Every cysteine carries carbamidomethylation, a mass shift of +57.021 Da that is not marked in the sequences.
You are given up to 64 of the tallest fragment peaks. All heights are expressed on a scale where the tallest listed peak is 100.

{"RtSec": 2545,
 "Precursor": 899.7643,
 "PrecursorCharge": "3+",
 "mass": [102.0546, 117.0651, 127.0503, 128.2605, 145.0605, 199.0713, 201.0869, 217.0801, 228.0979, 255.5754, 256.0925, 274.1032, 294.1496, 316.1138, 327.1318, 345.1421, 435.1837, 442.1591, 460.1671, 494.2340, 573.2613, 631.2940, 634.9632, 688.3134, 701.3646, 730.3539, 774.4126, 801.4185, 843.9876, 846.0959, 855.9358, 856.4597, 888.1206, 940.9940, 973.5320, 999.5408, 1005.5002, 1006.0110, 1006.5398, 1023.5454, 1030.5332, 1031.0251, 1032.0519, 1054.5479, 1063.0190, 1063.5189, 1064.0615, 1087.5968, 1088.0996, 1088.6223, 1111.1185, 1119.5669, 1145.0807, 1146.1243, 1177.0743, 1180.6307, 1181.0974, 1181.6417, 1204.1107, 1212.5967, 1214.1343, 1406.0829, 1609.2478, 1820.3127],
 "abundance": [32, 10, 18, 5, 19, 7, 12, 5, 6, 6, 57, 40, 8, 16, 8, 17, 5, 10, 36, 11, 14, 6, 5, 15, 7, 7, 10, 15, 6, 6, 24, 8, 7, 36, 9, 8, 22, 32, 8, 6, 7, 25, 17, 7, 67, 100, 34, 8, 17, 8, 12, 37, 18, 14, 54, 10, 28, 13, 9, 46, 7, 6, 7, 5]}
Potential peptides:
1. GSEADIDEGLYSRQLYVLGHEAM(+15.99)K (confidence 99%)
Formula: C116H181N31O41S; Theoretical neutral mass: 2696.2752 Da; Mass error: -1.5 ppm; Backbone bonds with an ion: 13 of 23; Protein: Ubiquitin-like modifier-activating enzyme 1 (UBA1, P22314); Residues: 45-68; Measured neutral mass: 2696.271 Da; Order not fixed by the main ion series: G1-S2, D7-E8, G9-L10, S12-L15, Y16-L18, E21-A22, M23-K24
Ions assigned: 102.0546: immonium E | 117.0651: a2 | 127.0503: b2-H2O | 145.0605: b2 | 201.0869: internal EA | 256.0925: b3-H2O | 274.1032: b3 | 294.1496: y2 | 316.1138: internal EAD | 327.1318: b4-H2O | 345.1421: b4 | 442.1591: b5-H2O | 460.1671: b5 | 494.2340: y4 | 573.2613: b6 | 631.2940: y5 | 688.3134: y6 | 774.4126: y13(2+) | 855.9358: y14(2+) | 940.9940: y16(2+) | 1005.5002: b18(2+) | 1031.0251: y18-CH4SO(2+) | 1063.0190: y18(2+) | 1063.5189: y9 | 1119.5669: y19(2+) | 1145.0807: y20-CH4SO(2+) | 1177.0743: y20(2+) | 1212.5967: y21(2+)

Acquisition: The sample originates from Homo sapiens. The method of fragmentation was HCD.